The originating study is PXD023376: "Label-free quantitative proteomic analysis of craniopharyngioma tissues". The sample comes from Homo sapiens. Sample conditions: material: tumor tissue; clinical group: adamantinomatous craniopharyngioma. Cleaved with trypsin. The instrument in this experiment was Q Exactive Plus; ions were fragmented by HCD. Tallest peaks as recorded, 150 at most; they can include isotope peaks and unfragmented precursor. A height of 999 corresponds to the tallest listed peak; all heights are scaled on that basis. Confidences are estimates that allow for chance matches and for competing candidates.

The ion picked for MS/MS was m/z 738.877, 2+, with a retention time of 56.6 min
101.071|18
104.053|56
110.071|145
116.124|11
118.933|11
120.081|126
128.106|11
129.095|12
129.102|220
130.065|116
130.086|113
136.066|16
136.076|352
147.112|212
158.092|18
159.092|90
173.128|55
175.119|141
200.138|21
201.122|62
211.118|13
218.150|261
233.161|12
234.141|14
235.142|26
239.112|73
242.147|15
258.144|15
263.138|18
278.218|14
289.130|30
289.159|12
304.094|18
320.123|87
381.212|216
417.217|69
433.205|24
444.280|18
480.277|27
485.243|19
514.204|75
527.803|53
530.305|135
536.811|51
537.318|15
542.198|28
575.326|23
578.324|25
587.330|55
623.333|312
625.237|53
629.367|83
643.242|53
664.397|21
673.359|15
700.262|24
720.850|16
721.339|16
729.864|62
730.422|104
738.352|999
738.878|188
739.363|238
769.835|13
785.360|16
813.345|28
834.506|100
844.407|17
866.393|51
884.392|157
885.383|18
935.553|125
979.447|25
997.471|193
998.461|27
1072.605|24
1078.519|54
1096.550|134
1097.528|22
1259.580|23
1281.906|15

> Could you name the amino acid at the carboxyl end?
K, lysine.

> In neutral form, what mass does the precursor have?
It comes to 1475.739 Da, via (m/z − 1.00728) × 2.

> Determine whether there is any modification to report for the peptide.
No, none to report.

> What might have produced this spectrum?
MGDTHTGLALVYAK
Reliability: 0.99

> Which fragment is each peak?
mz,ion
104.053,M immonium
110.071,H immonium
129.102,y1-H2O
130.086,y1-NH3
136.076,Y immonium
147.112,y1
200.138,y2-H2O
201.122,y2-NH3
211.118,int TH-CO
218.150,y2
235.142,int VY-CO
239.112,int TH
242.147,int GLA
263.138,int VY
304.094,b3
381.212,y3
480.277,y4
514.204,a5
527.803,y10-H2O++
536.811,y10++
542.198,b5
578.324,y11-H2O++
587.330,y11++
625.237,b6-H2O
643.242,b6
664.397,y6
673.359,y13++
700.262,b7
729.864,precursor-H2O++
738.878,precursor++
785.360,a8
813.345,b8
834.506,y8
866.393,b9-H2O
884.392,b9
935.553,y9
979.447,b10-H2O
997.471,b10
1072.605,y10
1078.519,b11-H2O
1096.550,b11
1259.580,b12